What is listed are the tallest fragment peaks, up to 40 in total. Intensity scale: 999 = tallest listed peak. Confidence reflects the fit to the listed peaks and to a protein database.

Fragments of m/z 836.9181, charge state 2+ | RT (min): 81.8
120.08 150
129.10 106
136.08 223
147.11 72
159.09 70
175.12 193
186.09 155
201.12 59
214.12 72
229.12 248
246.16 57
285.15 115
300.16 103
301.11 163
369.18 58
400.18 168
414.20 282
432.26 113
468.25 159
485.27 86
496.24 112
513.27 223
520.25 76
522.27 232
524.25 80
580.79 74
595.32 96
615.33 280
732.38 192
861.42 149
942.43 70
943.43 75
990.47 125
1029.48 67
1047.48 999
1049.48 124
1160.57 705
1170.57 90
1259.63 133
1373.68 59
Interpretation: LDANVIGEEHYSVAR, 0.99
Elemental formula: C72H113N21O25; Theoretical neutral mass: 1671.8216 Da; Mass error: -0.0 ppm; Matched intensity: 76%; Bonds covered: 12 of 14; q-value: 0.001; Peptide ends: one end was not made by the enzyme
Marked peaks:
136.08: immonium Y
175.12: y1
186.09: AN internal
201.12: a2
214.12: NV internal
229.12: b2
246.16: y2
285.15: ANV internal
300.16: b3
301.11: DAN internal
400.18: DANV internal
414.20: b4
432.26: y4
485.27: a5
496.24: b5-NH3
513.27: b5
524.25: y9++
580.79: y10++
595.32: y5
732.38: y6
861.42: y7
990.47: y8
1029.48: y9-H2O
1047.48: y9
1160.57: y10
1259.63: y11
1373.68: y12

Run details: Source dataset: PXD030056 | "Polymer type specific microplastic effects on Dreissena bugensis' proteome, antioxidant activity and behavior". The biological source of the sample is Dreissena rostriformis bugensis. The sample: material: digestive gland. enzyme=trypsin. MS instrument: Q Exactive HF-X.